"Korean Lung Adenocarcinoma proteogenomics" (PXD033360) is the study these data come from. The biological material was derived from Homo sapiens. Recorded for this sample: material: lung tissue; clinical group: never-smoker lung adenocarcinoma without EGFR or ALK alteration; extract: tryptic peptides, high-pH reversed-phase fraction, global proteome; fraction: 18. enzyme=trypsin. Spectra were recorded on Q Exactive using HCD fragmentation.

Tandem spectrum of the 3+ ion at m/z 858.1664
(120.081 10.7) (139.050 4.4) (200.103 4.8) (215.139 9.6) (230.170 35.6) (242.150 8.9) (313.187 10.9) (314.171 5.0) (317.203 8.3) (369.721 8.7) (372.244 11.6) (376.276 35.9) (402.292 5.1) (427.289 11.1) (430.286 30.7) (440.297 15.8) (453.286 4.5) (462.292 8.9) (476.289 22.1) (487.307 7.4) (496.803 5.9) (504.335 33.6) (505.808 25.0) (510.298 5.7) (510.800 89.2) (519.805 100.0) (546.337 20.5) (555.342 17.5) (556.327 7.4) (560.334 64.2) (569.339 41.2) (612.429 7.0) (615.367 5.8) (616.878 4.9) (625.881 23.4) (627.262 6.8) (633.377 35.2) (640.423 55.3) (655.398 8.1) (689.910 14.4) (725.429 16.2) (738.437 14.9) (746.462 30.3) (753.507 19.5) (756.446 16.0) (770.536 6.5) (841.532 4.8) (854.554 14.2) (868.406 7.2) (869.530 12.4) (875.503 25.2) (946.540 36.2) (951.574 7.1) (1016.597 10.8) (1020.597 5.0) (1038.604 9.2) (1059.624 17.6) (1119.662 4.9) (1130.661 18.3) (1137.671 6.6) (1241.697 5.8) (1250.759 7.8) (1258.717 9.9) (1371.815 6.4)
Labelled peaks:
230.170  whole tag
313.187  int. IQA
314.171  int. LAE
317.203  b1
376.276  y1
402.292  a2
430.286  b2
487.307  y2-NH3
504.335  y2
612.429  a4
615.367  y3-H2O
633.377  y3
640.423  b4
746.462  y4
753.507  b5
875.503  y5
946.540  y6
951.574  b7-CH4SO
1038.604  b8-CH4SO
1059.624  y7
1130.661  y8
1137.671  b9-CH4SO
1241.697  y9-NH3
1250.759  b10-CH4SO
1258.717  y9
1371.815  y10
Putative peptide: [TMT6plex]-SLPLLM[Oxidation]DSVIQALAELEQK[TMT6plex]
Assignment confidence: probable
Mods: a TMT 6/10/11-plex tag on the N-terminus, oxidation on M6 and a TMT 6/10/11-plex tag on K19 | Chemical formula: C109[13C]8H200N24[15N]2O35S | Calculated monoisotopic mass: 2571.4599 Da | Mass error: +6.8 ppm | Backbone bonds with an ion: 14 of 18 | Protein: N-acetylmuramoyl-L-alanine amidase (PGLYRP2, Q96PD5) | Neutral mass: 2571.477 Da | Peptide ends: one end was not made by the enzyme | Order taken from the database: P3-L4, M6-V9